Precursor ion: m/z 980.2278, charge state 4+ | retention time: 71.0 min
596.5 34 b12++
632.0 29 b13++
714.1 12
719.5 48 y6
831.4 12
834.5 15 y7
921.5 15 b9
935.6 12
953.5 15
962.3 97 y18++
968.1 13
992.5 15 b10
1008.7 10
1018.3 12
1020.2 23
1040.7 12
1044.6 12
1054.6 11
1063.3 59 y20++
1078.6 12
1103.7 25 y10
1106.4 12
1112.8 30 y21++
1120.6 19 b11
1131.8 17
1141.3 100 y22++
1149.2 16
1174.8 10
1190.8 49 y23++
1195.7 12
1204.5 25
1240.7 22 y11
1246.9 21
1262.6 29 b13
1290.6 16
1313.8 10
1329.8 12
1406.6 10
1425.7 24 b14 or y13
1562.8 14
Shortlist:
* ALC[Carbamidomethyl]GFTEAAAQAAYLVGVSDPNSQAGQHGLVDPTQFAR (confidence 0.90)
Precursor error: +0.5 ppm; Intensity explained: 65%; Cleavages seen: 14 of 37; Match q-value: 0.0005; Source protein: Talin-1 isoform X1 (TLN1, A0ABM5FV19); Protein's organism: Pogona vitticeps; Observed mass: 3916.882 Da; Residues the ladder does not order: A1-A9, Y14-L15, S19-D20, P21-Q27, G29-V31, P33-R38

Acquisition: The sample material stems from Pogona vitticeps. Digestion enzyme: trypsin. Acquisition was done on Orbitrap Fusion Lumos. Fragment masses are of low resolution, good to about 0.5 m/z.